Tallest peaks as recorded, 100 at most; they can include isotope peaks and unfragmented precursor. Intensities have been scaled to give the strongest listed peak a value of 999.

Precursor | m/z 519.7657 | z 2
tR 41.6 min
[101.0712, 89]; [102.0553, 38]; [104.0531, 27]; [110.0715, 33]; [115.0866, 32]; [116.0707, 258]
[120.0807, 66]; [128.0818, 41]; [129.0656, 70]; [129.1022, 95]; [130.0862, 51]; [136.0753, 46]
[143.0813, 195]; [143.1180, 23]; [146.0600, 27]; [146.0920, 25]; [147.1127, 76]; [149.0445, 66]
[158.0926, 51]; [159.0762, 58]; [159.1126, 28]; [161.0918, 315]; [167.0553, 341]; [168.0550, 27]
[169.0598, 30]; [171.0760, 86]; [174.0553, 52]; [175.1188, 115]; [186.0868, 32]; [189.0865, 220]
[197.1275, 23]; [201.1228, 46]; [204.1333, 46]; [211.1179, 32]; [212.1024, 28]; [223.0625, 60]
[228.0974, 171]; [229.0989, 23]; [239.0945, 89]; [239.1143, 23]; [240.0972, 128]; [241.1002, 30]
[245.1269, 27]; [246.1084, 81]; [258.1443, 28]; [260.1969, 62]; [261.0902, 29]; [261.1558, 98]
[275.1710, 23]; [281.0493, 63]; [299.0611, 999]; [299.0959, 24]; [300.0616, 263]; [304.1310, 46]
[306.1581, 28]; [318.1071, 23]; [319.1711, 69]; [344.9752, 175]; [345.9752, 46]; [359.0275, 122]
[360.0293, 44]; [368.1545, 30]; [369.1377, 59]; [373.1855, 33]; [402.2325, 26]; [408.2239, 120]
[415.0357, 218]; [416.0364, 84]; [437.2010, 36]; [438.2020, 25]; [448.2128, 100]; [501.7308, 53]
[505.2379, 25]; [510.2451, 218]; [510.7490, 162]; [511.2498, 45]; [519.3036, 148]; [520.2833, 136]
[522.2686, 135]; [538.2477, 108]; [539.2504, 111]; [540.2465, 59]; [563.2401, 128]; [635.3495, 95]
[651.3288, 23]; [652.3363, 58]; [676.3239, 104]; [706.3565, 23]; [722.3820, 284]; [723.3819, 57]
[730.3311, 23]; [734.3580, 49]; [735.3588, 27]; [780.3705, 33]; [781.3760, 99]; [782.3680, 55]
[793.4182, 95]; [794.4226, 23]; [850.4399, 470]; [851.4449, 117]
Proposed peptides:
1. STGASLNFGGK (prob. 99%)
Modifications: none; Error: +2.6 ppm; Share of listed intensity explained: 30%; Protein's organism: Marchantia polymorpha
Peak annotations:
120.0807 imm. F
129.1022 y1-H2O
130.0862 y1-NH3
147.1127 y1
161.0918 a2
171.0760 b2-H2O
189.0865 b2
204.1333 y2
228.0974 b3-H2O
229.0989 b3-H2O isotope
246.1084 b3
261.1558 y3
408.2239 y4
505.2379 y5-NH3
522.2686 y5
635.3495 y6
722.3820 y7
723.3819 y7 isotope
793.4182 y8
794.4226 y8 isotope
850.4399 y9
851.4449 y9 isotope

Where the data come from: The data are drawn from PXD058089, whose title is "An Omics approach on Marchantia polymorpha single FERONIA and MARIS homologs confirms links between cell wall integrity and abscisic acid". Organism(s): Marchantia polymorpha. Experimental condition: run type: fraction series; material: thallus with rhizoids; pooled conditions: Tak-1, Tak-2, Mpfer-1, Mpmri-1; extract: strong cation exchange fractionation; fraction: SCX fraction 6. Enzymatic digestion was performed using trypsin. Tandem mass spectra were obtained on Q Exactive Plus by means of HCD fragmentation.